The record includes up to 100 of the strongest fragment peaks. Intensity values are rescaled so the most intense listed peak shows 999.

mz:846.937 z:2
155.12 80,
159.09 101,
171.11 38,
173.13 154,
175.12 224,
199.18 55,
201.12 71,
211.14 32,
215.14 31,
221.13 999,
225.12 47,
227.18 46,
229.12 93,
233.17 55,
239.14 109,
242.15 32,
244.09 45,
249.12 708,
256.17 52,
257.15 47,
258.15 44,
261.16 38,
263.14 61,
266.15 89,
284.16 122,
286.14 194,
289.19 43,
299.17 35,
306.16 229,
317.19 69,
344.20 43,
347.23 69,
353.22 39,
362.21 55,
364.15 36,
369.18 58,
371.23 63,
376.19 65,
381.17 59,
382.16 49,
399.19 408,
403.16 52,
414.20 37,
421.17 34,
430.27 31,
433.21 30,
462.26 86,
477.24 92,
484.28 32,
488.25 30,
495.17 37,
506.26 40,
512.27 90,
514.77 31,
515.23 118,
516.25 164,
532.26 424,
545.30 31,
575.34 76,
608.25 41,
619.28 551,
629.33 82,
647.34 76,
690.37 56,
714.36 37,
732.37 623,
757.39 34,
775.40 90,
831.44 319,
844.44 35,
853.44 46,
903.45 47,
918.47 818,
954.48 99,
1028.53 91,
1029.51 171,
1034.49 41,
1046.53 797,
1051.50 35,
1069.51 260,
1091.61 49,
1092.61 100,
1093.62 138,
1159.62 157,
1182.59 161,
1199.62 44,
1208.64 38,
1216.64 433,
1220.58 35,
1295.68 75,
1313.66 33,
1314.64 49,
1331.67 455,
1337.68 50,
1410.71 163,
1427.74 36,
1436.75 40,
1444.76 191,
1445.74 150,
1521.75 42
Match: TFLDGLQSVLSPEMR (0.99)
Elemental formula: C74H121N19O24S
Matched intensity: 68%
Bond coverage: 12 of 14
Matched peaks: 221.13 -> a2 | 918.47 -> y8 | 1046.53 -> y9 | 249.12 -> b2 | 732.37 -> y6 | 619.28 -> y5 | 1331.67 -> y12 | 1216.64 -> y11 | 532.26 -> y4 | 831.44 -> y7 | 306.16 -> y2 | 175.12 -> y1 | 286.14 -> internal LDG | 1444.76 -> y13 | 1029.51 -> y9-NH3 | 516.25 -> b5-H2O | 1159.62 -> y10 | 173.13 -> internal LS-CO | 515.23 -> y4-NH3 | 229.12 -> internal LD | 477.24 -> b4 | 1028.53 -> y9-H2O | 775.40 -> b7 | 629.33 -> b6-H2O | 647.34 -> b6 | 201.12 -> internal LS | 376.19 -> internal FLD | 362.21 -> b3 | 233.17 -> internal FL-CO | 1314.64 -> y12-NH3 | 1199.62 -> y11-NH3 | 344.20 -> b3-H2O | 261.16 -> internal FL | 171.11 -> internal GL | 414.20 -> internal DGLQ | 714.36 -> y6-H2O | 757.39 -> b7-H2O | 1313.66 -> y12-H2O | 242.15 -> internal LQ | 514.77 -> y9-H2O 2+ | 433.21 -> internal FLDG

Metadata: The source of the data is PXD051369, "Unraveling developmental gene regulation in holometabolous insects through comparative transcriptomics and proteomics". Origin (species): Bombyx mori. Sample details: material: whole animal; time: pupa, day 3 post-pupation; stage: pupa. Enzyme used for proteolysis: trypsin. Instrument used: Orbitrap Exploris 480. Fragmentation used: HCD.